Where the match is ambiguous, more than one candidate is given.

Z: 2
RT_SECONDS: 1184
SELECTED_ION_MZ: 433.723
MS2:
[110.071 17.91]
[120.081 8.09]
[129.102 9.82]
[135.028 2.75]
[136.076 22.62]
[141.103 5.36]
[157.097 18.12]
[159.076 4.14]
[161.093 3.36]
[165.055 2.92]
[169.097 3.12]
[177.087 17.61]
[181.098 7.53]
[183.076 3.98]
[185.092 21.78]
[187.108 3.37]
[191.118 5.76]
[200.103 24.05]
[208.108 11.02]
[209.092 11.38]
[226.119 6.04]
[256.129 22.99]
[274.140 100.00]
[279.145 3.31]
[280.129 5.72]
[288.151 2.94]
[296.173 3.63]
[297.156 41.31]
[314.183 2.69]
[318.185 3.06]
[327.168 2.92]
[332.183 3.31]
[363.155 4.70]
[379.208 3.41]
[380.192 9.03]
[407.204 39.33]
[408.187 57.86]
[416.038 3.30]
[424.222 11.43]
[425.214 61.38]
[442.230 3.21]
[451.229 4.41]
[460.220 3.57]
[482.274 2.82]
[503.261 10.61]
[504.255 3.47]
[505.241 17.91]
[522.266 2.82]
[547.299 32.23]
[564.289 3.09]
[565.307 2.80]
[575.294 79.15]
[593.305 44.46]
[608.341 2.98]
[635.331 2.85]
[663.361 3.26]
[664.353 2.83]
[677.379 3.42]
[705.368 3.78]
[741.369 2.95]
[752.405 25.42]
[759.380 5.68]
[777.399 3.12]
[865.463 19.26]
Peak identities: int. PA-CO 141.103; int. PS-CO 157.097; y2-H2O+ 159.076; int. PA 169.097; y2+ 177.087; int. PS 185.092; int. AQ 200.103; b2-H2O+ 208.108; b2-NH3+ 209.092; b2+ 226.119; y3-H2O+ 256.129; y3+ 274.140; b3-H2O+ 279.145; b3-NH3+ 280.129; b3+ 297.156; y4-H2O+ 327.168; b4-H2O+ 407.204; b4-NH3+ 408.187; y5-H2O+ 424.222; b4+ 425.214; y5+ 442.230; b5-H2O+ 504.255; b5-NH3+ 505.241; b5+ 522.266; a6+ 565.307; b6-H2O+ 575.294; b6+ 593.305; b8-H2O+ 759.380
Matches: {"QPAQPAPSA": "99%"}
Modified residues: none | Chemical formula: C37H59N11O13 | Monoisotopic mass: 865.4294 Da | Explained intensity: 71% | Cleavages seen: 6 of 8 | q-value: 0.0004 | Source protein: Microtubule cross-linking factor 2 (MTCL2, O94964) | Location: 158-166

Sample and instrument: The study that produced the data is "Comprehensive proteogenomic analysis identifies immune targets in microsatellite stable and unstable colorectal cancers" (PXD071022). The sample analysed here came from Homo sapiens. Sample details: material: primary tumor tissue (colon); clinical group: colorectal adenocarcinoma; extract: HLA class I peptides (W6/32 immunoprecipitation). There was no protease digestion in this experiment. Instrument of acquisition: Orbitrap Ascend.